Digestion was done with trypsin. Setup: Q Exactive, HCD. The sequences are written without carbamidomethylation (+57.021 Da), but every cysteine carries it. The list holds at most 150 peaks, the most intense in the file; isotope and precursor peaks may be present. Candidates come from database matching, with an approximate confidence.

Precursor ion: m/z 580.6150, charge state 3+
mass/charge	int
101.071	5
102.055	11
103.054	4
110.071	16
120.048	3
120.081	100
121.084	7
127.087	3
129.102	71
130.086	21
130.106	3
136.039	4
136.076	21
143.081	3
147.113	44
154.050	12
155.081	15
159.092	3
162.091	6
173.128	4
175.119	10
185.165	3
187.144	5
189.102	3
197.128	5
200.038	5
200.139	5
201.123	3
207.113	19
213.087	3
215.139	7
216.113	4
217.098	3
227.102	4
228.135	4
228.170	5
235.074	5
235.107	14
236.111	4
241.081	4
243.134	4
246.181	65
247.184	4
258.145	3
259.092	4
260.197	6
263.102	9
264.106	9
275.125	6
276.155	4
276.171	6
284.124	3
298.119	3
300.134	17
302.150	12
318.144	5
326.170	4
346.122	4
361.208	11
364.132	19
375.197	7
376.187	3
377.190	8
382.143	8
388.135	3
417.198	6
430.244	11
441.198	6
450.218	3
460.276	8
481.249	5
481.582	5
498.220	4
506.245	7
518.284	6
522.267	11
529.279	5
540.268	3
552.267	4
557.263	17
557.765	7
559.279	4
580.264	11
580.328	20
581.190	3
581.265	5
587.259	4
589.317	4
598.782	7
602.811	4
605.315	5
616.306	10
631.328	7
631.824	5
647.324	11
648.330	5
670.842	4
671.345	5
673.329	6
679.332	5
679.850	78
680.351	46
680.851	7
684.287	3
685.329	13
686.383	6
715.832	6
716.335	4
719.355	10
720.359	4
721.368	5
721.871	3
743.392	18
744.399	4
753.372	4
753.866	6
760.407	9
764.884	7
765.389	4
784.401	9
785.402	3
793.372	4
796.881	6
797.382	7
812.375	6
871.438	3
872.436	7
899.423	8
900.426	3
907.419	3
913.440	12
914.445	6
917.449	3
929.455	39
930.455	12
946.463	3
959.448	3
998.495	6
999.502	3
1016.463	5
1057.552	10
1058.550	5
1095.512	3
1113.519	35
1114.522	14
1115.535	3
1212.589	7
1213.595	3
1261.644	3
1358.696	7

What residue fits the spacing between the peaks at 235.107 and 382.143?
The match is methionine (M) with oxidation: gap 147.036, residue mass 147.035.

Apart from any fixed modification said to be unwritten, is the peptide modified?
Yes, specifically oxidation on M3.

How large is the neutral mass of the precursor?
That works out to 1738.823 Da: (m/z − 1.00728) × 3.

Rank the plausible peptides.
FSM[Oxidation]PGFKGEGPEVDVK
Reliability: 99%

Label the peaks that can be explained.
Imm-E (102.06) | Imm-F (120.08) | Imm-F iso1 (121.08) | int(PG-28) (127.09) | y1-18 (129.10) | y1-17 (130.09) | y1-18 iso1 (130.11) | y1 (147.11) | int(PG) (155.08) | a2 (207.11) | b2-18 (217.10) | int(PE) (227.10) | y2-18 (228.17) | int(SM[Oxidation]) (235.07) | b2 (235.11) | b2 iso1 (236.11) | y2 (246.18) | y2 iso1 (247.18) | int(FK) (276.17) | int(EGP) (284.12) | int(PGF) (302.15) | b3-64 (318.14) | int(PEV) (326.17) | y3 (361.21) | b3-18 (364.13) | b3 (382.14) | int(PGFK) (430.24) | int(PEVD) (441.20) | y4 (460.28) | y10(2+) (529.28) | int(PEVDV) (540.27) | parent-64(3+) (559.28) | y5 (589.32) | y11(2+) (602.81) | int(PGFKGE) (616.31) | y12(2+) (631.33) | y12(2+) iso1 (631.82) | y13-18(2+) (670.84) | y13-18(2+) iso1 (671.35) | y13(2+) (679.85) | y13(2+) iso1 (680.35) | y13(2+) iso2 (680.85) | y14-64(2+) (721.37) | y14-64(2+) iso1 (721.87) | y7 (743.39) | y7 iso1 (744.40) | y14(2+) (753.37) | y14(2+) iso1 (753.87) | y15-64(2+) (764.88) | y15-64(2+) iso1 (765.39) | b7-18 (793.37) | y15(2+) (796.88) | y15(2+) iso1 (797.38) | y8 (872.44) | y9 (929.46) | y9 iso1 (930.46) | y10 (1057.55) | y10 iso1 (1058.55) | y12 (1261.64) | y13 (1358.70)

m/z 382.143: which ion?
It is b3 at m/z 382.143: the first 3 residues (FSM), charge 1+.

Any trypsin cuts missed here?
The peptide has 1, after K7.

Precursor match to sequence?
Computed m/z 580.6152, giving -0.3 ppm error.